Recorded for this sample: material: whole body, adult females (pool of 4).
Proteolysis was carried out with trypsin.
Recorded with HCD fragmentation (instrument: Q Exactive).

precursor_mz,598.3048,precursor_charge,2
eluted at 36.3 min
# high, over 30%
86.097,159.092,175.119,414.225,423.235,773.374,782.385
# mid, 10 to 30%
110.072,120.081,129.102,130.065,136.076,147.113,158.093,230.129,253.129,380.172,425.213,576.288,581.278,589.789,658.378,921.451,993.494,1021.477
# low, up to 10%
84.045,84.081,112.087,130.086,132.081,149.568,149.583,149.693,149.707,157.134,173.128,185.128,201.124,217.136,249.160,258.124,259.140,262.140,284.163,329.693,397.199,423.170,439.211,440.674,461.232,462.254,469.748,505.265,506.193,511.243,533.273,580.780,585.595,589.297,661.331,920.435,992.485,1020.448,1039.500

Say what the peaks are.
112.09 -> R-NH3 immonium; 120.08 -> F immonium; 158.09 -> y1-NH3; 159.09 -> W immonium; 175.12 -> y1; 230.13 -> a2; 258.12 -> b2; 259.14 -> y2-NH3; 397.20 -> b3-NH3; 414.23 -> b3; 423.24 -> y3; 461.23 -> y7-NH3^2; 469.75 -> y7^2; 505.27 -> y8^2; 511.24 -> b8^2; 589.30 -> precursor-H2O^2; 589.79 -> precursor-NH3^2; 773.37 -> b6; 782.39 -> y6; 920.44 -> b7; 921.45 -> y7-NH3; 992.49 -> y8-NH3; 993.49 -> y8-NH3 isotope

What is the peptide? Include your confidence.
#1 WARPFDFTR - confident